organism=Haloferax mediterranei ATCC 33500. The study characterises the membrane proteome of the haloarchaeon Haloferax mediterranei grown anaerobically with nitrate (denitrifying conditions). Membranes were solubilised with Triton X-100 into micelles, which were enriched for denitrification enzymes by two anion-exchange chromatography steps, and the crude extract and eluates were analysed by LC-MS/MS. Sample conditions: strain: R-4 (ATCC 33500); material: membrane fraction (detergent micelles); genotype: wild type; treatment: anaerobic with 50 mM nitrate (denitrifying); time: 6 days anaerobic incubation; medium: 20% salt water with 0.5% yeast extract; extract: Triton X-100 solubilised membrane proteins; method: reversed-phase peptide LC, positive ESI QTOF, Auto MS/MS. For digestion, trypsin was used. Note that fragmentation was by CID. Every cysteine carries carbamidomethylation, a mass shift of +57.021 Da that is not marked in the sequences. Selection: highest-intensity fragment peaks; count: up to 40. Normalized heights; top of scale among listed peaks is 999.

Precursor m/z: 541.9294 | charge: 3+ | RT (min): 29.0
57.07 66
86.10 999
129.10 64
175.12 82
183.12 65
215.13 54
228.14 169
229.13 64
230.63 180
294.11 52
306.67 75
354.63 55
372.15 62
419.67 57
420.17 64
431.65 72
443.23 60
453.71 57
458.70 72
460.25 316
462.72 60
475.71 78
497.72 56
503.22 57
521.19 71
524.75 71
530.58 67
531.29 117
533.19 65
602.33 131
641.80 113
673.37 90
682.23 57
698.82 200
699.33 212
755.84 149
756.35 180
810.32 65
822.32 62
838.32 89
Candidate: INNSDNASIAAAPSTR + a sodium ion in place of a proton (+21.982 Da) (site open) [90%]
Organism: Haloferax mediterranei
Measured neutral mass: 1622.766 Da
Marked peaks:
86.10: imm(L/I)
460.25: y4
699.33: y14(2+)+i
698.82: y14(2+)
756.35: y15(2+)+i
228.14: b2
755.84: y15(2+)
602.33: y6
531.29: y5
641.80: y13(2+)
673.37: y7
838.32: b8
175.12: y1
443.23: y4-NH3